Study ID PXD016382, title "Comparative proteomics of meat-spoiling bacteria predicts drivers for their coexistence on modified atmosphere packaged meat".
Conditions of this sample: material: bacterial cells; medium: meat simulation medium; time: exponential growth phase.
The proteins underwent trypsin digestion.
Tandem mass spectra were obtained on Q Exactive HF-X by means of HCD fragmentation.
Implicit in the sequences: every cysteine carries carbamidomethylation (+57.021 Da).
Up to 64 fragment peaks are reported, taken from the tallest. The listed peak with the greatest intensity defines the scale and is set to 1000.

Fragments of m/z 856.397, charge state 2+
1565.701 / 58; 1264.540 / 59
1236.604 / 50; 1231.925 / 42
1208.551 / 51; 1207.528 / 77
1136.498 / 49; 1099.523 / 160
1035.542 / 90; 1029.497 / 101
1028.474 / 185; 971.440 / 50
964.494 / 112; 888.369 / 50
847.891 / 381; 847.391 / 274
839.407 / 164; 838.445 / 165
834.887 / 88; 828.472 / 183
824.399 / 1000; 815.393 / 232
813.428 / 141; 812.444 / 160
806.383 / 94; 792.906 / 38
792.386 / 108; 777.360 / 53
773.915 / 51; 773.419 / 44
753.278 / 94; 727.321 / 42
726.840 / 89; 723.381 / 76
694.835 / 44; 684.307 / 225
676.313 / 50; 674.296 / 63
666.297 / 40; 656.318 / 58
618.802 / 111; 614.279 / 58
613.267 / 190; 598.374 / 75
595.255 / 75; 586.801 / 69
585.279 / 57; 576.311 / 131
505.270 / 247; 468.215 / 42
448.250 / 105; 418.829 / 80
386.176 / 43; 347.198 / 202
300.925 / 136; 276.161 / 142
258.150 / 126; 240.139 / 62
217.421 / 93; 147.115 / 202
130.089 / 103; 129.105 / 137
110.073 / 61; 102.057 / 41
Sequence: TGTTDHAGM[Oxidation]TFAGTAEK, probability 0.99
Mods: oxidation on M9
Elemental formula: C70H110N20O28S
Intensity explained: 66%
Cleavages seen: 14 of 16
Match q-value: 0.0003
Precursor neutral mass: 1710.779 Da
Order not fixed by the main ion series: T1-G2, G8-M9
Assignments: precursor-CH4SO^2+ (824.399), precursor-NH3^2+ (847.891), precursor-H2O^2+ (847.391), y5 (505.270), b7 (684.307), y1 (147.115), y3 (347.198), b6 (613.267), y10 (1028.474), y11 (1099.523), y2 (276.161), y1-H2O (129.105), y6 (576.311), y2-H2O (258.150), y10-CH4SO (964.494), y12^2+ (618.802), y4 (448.250), y1-NH3 (130.089), y14^2+ (726.840), b12 (1207.528), y7 (723.381), b6-H2O (595.255), y12-CH4SO^2+ (586.801), b14-H2O^2+ (674.296), imm. H (110.073), b13 (1264.540), b16 (1565.701), y15^2+ (777.360), y12 (1236.604), y13^2+ (676.313), b9 (888.369), b11 (1136.498), y14-CH4SO^2+ (694.835), imm. E (102.057), b7-H2O (666.297)